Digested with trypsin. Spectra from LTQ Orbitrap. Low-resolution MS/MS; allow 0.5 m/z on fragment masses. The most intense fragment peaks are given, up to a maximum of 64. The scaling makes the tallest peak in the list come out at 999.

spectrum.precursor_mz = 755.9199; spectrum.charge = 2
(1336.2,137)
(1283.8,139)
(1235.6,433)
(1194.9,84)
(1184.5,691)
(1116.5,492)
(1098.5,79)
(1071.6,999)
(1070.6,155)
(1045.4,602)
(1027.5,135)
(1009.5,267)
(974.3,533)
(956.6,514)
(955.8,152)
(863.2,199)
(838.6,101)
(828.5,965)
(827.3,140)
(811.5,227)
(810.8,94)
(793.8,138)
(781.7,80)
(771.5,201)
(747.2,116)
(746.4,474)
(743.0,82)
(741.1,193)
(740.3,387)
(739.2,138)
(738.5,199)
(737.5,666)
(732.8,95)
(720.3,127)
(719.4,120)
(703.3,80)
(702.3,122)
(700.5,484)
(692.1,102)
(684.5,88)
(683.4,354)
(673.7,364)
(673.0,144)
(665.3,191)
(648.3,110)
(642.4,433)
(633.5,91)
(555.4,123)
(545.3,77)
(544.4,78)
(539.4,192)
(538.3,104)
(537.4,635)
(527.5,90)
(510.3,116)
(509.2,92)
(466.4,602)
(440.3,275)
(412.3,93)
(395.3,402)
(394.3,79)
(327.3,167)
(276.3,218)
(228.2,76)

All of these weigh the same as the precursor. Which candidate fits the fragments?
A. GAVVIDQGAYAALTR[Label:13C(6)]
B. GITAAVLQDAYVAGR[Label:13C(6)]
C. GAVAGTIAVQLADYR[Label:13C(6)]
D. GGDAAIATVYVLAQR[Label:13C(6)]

Option A: GAVVIDQGAYAALTR[Label:13C(6)]. Number of matched b and y ions: 22 for A, 1 for B, 7 for C and 1 for D.

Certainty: 99%
Annotation:
228.2: b3
327.3: b4
395.3: y3
412.3: a5
440.3: b5
466.4: y4
527.5: y10-H2O++ or a6
537.4: y5
538.3: y5 M+1
555.4: b6
633.5: y12-H2O++
642.4: y12++
683.4: b7
684.5: b7 M+1
692.1: y13++
700.5: y6
740.3: b8
741.1: b8 M+1
771.5: y7
811.5: b9
828.5: y8
956.6: y9
1027.5: b11-H2O
1071.6: y10
1098.5: b12-H2O
1116.5: b12
1184.5: y11
1283.8: y12